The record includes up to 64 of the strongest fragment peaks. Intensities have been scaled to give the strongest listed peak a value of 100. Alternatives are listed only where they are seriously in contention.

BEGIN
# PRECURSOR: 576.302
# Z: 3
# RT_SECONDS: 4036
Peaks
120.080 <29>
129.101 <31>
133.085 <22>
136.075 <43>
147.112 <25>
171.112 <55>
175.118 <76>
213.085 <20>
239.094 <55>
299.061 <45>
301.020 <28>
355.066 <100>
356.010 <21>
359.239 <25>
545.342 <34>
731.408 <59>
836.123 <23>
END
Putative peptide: LGAPDEVQSVGESVIAR (90%)
Mods: none; Chemical formula: C73H123N21O27; Theoretical neutral mass: 1725.8897 Da; Share of listed intensity explained: 36%; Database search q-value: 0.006; Species: Nitrospira moscoviensis; Precursor neutral mass: 1725.884 Da
Peak annotations:
y1: 175.118
y3: 359.239
y5: 545.342
y7: 731.408
b2: 171.112

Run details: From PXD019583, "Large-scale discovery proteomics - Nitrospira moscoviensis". Species sampled: Nitrospira moscoviensis. Experimental condition: run type: fraction series; strain: M-1; genome: NZ_CP011801.1; material: cells; medium: NOB mineral salts medium with nitrite; setting: membrane bioreactor, steady state; extract: soluble protein fraction, high pH reversed-phase fractionated; fraction: high pH fraction 3. Digested with trypsin. Acquired on Q Exactive.